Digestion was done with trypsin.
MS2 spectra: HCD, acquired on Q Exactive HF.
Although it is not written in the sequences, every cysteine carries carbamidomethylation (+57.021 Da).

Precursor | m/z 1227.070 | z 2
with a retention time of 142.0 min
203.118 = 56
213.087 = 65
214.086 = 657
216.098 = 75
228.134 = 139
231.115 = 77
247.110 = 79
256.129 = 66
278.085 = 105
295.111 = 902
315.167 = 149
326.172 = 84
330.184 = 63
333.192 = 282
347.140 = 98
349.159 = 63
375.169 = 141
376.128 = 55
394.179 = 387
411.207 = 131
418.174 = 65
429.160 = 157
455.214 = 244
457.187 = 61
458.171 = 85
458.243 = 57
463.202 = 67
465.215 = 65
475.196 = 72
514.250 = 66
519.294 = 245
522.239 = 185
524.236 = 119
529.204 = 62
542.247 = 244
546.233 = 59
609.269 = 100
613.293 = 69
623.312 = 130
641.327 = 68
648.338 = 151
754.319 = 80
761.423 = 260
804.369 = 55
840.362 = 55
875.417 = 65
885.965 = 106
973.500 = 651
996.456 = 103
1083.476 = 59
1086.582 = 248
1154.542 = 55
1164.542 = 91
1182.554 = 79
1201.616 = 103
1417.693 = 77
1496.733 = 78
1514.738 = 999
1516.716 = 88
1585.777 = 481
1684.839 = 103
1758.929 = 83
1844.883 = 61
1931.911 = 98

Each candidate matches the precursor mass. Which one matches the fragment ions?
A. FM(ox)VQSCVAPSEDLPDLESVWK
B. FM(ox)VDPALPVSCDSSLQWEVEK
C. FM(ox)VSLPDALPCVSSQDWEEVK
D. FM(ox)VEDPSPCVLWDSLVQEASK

Answer: A
Matching the b and y ions to the spectrum gives 17 for A, 2 for B, 2 for C and 2 for D.

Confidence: 0.99
Assigned peaks:
y2	333.19
y4	519.29
y5	648.34
y6	761.42
y8	973.50
y9	1086.58
y10	1201.62
y12	1417.69
y13	1514.74
y14	1585.78
y15	1684.84
y16	1844.88
y17	1931.91
b2	295.11
b3	394.18
b4	522.24
b5	609.27
y13-H2O	1496.73
b2-CH4SO	231.12
b3-CH4SO	330.18
b4-CH4SO	458.24
b7-CH4SO	804.37
int PD	213.09
int QS	216.10
int VQ	228.13
int M(ox)V	247.11
int APS	256.13
int VQS	315.17
int DLP	326.17
int SCV	347.14
int M(ox)VQ	375.17
int QSC	376.13
int SCVA	418.17
int PSED	429.16
int EDLP	455.21
int VQSC	475.20
int PSEDL	542.25